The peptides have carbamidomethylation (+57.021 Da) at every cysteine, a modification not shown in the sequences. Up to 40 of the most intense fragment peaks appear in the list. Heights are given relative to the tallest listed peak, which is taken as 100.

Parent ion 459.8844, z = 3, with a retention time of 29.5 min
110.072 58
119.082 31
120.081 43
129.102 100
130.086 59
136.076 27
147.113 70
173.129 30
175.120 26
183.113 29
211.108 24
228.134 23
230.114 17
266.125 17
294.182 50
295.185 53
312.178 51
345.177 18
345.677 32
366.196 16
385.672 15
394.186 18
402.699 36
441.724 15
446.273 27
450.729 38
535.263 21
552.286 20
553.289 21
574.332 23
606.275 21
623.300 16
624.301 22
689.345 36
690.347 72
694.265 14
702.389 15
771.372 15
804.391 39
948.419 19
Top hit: TQSIYDDKN(deam)HR, probability 0.30
Precursor neutral mass: 1376.631 Da
Assignments:
110.072 58 imm(H)
119.082 31 unknown
120.081 43 unknown
129.102 100 unknown
130.086 59 unknown
136.076 27 imm(Y)
147.113 70 unknown
173.129 30 unknown
175.120 26 y1
183.113 29 unknown
211.108 24 unknown
228.134 23 unknown
230.114 17 b2
266.125 17 unknown
294.182 50 unknown
295.185 53 unknown
312.178 51 y2
345.177 18 unknown
345.677 32 unknown
366.196 16 unknown
385.672 15 unknown
394.186 18 unknown
402.699 36 unknown
441.724 15 unknown
446.273 27 unknown
450.729 38 unknown
535.263 21 unknown
552.286 20 unknown
553.289 21 unknown
574.332 23 unknown
606.275 21 unknown
623.300 16 unknown
624.301 22 unknown
689.345 36 unknown
690.347 72 unknown
694.265 14 unknown
702.389 15 unknown
771.372 15 unknown
804.391 39 unknown
948.419 19 y7

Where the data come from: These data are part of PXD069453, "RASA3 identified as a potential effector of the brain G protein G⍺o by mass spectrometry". The specimen is from Mus musculus. The study asks whether activated Gαo directly binds effector proteins in the brain. Gαo complexes were immunopurified from mouse brain lysates pretreated with GDP or GTPγS, with control IgG immunoprecipitations as negative controls, in triplicate, and analysed by LC-MS/MS to find proteins enriched with active Gαo. Experimental condition: material: whole brain lysate immunoprecipitate; treatment: anti-Gαo IP, GDP; dose: 100 µM nucleotide; extract: gel plug in-gel tryptic digest. The protease here was trypsin. Instrument: Q Exactive Plus; fragmentation: HCD.